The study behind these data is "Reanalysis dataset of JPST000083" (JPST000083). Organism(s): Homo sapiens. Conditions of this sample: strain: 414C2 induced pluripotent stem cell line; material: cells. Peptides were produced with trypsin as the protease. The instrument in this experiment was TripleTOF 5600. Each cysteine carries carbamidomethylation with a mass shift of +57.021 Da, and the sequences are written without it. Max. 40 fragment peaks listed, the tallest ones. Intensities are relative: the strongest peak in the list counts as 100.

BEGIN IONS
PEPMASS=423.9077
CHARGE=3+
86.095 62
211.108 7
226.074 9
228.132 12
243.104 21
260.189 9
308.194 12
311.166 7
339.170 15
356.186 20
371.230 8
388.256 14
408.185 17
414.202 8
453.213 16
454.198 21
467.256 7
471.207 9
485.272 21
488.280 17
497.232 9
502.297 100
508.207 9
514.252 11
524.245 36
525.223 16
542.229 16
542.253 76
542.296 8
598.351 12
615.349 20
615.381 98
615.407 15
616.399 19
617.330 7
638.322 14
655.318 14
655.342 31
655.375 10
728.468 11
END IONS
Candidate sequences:
  QNLDALLNQLK (99%)
Modifications: none
Chemical formula: C55H96N16O18
Monoisotopic mass: 1268.7089 Da
Explained intensity: 71%
Bonds covered: 5 of 10
From protein: Cytoplasmic dynein 1 heavy chain 1 (DYNC1H1, Q14204)
Order not shown by the fragments: Q1-N2, L3-A5, Q9-K11
Peak identities: 86.095 immonium L/I, 228.132 int. NL, 243.104 b2, 308.194 y5^2, 339.170 b3-NH3, 371.230 y3-NH3, 388.256 y3, 453.213 b4-H2O, 454.198 b4-NH3, 485.272 y4-NH3, 502.297 y4, 524.245 b5-H2O, 525.223 b5-NH3, 542.253 b5, 598.351 y5-NH3, 615.381 y5, 638.322 b6-NH3, 655.342 b6, 728.468 y6